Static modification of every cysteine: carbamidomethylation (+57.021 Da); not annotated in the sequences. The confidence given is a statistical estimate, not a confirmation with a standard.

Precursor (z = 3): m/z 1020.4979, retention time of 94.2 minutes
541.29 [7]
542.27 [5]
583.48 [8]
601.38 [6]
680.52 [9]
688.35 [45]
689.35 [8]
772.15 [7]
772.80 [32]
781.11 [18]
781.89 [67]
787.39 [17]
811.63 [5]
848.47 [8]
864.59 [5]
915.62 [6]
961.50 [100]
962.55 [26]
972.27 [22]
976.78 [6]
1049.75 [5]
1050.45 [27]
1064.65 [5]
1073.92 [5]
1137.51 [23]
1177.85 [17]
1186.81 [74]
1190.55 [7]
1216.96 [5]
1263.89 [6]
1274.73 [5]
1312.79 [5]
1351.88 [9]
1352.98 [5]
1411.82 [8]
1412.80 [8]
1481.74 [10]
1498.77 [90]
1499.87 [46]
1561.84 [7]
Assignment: GQHVEEPALPSETSVPANSTLQVPTENVE
Match confidence: probable
Formula: C130H207N35O50; Monoisotopic mass: 3058.4731 Da; Error: -0.4 ppm; Matched intensity: 71%; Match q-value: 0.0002; Taxon: Schizosaccharomyces pombe; Neutral mass: 3058.472 Da; Order not fixed by the main ion series: G1-E6, P7-A8, P10-E12, T13-V15, P16-L21, P24-E29
Fragment matches:
ion	m/z
y6	688.35
y7	787.39
y8	915.62
y14	1498.77
b6	680.52
b8	848.47
b9	961.50
b12	1274.73
b15	1561.84
b15++	781.11
b22++	1137.51
b23++	1186.81
y12-H2O	1312.79
y14-NH3	1481.74
b23-H2O++	1177.85
b15-H2O++ or b15-NH3++	772.80
y6 13C	689.35
b9 13C	962.55
y14 13C	1499.87

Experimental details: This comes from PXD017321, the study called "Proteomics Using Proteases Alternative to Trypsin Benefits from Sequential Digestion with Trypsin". Sampled organism(s): Schizosaccharomyces pombe OY26. Conditions of this sample: strain: oy26; material: whole cell lysate; extract: in-gel digest with GluC. Cleavage enzyme: Glu-C. The peptide ions were fragmented by CID; the mass spectrometer was LTQ Orbitrap Elite. Fragment masses are of low resolution, good to about 0.5 m/z.